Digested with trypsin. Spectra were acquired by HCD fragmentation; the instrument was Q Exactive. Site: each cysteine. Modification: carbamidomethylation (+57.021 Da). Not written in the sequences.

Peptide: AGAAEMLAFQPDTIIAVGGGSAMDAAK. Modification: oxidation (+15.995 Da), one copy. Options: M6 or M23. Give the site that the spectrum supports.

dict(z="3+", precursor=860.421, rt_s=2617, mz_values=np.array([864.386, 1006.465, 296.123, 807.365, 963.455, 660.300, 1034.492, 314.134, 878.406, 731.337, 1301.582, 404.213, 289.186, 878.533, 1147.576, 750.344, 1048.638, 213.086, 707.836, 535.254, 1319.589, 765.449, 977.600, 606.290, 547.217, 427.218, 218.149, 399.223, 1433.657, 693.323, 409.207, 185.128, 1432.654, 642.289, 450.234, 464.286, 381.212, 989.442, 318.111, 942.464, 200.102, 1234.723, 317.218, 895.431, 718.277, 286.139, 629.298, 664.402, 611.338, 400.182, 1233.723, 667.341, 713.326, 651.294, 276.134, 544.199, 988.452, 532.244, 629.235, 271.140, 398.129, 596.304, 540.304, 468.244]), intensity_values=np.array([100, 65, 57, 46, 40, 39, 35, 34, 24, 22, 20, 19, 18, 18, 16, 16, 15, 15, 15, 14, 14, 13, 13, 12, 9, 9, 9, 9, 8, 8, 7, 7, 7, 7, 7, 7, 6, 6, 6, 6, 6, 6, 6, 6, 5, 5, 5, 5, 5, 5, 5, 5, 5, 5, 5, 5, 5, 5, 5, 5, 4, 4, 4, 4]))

For y9 at 807.365, y10 at 864.386 and b10 at 1006.465, M6 gives a match and placement on M23 gives none. The modification sits at M6, so the peptide is AGAAEM(+15.99)LAFQPDTIIAVGGGSAMDAAK.

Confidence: 99%
Labelled peaks: internal-LA = 185.128, b3 = 200.102, internal-PD = 213.086, y2 = 218.149, b4 = 271.140, internal-FQ = 276.134, y3 = 289.186, internal-PDT-18 = 296.123, internal-PDT = 314.134, internal-AMD = 318.111, b5 = 400.182, y4 = 404.213, internal-PDTI = 427.218, y5 = 535.254, internal-PDTII = 540.304, b6 = 547.217, b7-64 = 596.304, y6 = 606.290, internal-PDTIIA = 611.338, b7-18 = 642.289, b7 = 660.300, b8-64 = 667.341, y7 = 693.323, b8-18 = 713.326, b8 = 731.337, y8 = 750.344, y9 = 807.365, y10 = 864.386, b9 = 878.406, b10-64 = 942.464, y11 = 963.455, b10-18 = 988.452, b10-17 = 989.442, b10 = 1006.465, y12 = 1034.492, y13 = 1147.576, b13-18 = 1301.582, b13 = 1319.589
Likely also present: GAEDNGQAVITSLFAVK/2 at m/z 860.45, with y3 = 317.218, y4 = 464.286, b6 = 544.199, y6 = 664.402, y7 = 765.449, y8 = 878.533, y9 = 977.600, y10 = 1048.638, y12 = 1233.723